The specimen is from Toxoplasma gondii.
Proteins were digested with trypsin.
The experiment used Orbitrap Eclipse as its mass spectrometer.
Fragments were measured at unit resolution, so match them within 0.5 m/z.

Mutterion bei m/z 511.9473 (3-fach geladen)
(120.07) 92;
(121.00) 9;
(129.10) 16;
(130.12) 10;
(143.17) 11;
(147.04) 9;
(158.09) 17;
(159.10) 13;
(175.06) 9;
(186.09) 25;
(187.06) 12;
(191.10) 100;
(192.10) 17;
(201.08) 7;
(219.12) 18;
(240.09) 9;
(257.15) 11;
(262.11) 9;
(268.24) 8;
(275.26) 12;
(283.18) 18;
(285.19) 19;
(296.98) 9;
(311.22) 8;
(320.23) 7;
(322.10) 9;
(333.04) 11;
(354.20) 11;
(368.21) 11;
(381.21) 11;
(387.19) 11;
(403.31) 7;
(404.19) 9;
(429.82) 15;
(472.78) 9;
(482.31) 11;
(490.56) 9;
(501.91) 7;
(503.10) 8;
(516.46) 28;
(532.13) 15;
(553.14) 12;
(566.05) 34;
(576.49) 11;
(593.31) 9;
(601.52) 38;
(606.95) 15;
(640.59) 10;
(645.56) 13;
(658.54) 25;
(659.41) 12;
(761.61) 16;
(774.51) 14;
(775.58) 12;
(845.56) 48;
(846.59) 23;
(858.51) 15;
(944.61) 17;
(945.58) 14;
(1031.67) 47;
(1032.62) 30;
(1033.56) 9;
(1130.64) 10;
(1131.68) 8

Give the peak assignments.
{"147.04": "y1+", "275.26": "y2+", "403.31": "y3+", "645.56": "y5+", "774.51": "y6+", "845.56": "y7+", "944.61": "y8+", "472.78": "y8++", "1031.67": "y9+", "516.46": "y9++", "1130.64": "y10+", "566.05": "y10++", "601.52": "y11++", "658.54": "y12++", "219.12": "b2+", "404.19": "b4+", "501.91": "b10++", "201.08": "b2-H2O+", "387.19": "b4-NH3+", "191.10": "a2+", "120.07": "imm. F", "846.59": "y7+ isotope", "1032.62": "y9+ isotope"}

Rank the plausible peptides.
AFNAVSVAELEQKK
Estimated confidence: very high

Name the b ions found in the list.
b2, b4 and b10.